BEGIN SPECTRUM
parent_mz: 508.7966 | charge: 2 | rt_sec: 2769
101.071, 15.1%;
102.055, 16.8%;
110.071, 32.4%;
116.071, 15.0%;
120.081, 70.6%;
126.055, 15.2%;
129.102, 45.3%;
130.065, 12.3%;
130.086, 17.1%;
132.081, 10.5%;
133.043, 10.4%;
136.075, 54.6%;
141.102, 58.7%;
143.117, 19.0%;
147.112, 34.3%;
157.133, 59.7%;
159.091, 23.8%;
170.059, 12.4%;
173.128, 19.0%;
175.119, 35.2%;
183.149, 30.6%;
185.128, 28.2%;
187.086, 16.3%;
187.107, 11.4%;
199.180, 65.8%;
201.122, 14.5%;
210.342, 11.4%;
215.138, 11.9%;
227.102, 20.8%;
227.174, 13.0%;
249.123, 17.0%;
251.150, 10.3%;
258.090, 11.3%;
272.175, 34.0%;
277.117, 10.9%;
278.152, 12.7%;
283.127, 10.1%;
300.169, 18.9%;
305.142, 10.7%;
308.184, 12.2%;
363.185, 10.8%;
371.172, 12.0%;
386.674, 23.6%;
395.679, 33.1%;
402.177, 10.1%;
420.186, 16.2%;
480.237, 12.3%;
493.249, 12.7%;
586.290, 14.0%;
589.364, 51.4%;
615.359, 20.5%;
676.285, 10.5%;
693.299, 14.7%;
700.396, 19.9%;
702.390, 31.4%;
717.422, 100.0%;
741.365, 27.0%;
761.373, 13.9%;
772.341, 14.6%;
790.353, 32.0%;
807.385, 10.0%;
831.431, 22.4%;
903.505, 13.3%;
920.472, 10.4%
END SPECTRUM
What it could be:
  LWQSTLIR: 98%
Modified residues: none | Formula: C47H77N13O12 | Calculated monoisotopic mass: 1015.5815 Da | Precursor mass error: -2.8 ppm | Explained intensity: 21% | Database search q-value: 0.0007 | Neutral mass: 1015.579 Da | Order taken from the database: S4-I7
Matched peaks: 101.071 imm Q, 159.091 imm W, 175.119 y1, 272.175 a2, 300.169 b2, 589.364 y5, 700.396 y6-NH3, 717.422 y6, 903.505 y7

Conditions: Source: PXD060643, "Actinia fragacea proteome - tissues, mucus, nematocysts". Taxonomy: Actinia fragacea. SDT lysis with sonication (tissues homogenised), FASP with trypsin digestion, C18 desalting; nano-LC-MS/MS on PepMap C18 column, Q Exactive HF, positive mode, data-dependent top-15 acquisition. Recorded for this sample: material: nematocysts; extract: SDT buffer protein extract, trypsin digest. Digested with trypsin. Analysis was carried out on Q Exactive HF.